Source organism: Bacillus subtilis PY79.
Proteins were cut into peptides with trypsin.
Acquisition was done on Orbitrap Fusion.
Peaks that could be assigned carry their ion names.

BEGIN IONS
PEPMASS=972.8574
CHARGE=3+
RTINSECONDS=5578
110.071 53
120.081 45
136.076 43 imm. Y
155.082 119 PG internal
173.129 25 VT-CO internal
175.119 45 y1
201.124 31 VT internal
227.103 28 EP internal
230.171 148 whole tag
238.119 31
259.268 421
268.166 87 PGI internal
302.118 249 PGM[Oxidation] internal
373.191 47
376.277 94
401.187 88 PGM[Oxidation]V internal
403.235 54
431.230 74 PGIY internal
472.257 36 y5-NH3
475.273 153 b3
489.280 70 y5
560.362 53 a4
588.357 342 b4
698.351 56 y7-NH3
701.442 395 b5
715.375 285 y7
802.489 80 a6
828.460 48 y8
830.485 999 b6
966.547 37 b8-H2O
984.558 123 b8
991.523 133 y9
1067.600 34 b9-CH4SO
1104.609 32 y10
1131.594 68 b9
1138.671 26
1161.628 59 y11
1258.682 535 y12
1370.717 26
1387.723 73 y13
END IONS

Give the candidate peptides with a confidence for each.
1) [TMT6plex]-SSAILEPGM[Oxidation]VVTVEPGIYIPETGGVR (very high)

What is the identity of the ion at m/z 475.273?
Assignment for m/z 475.273: b3, i.e. the first 3 residues (SSA), charge 1+.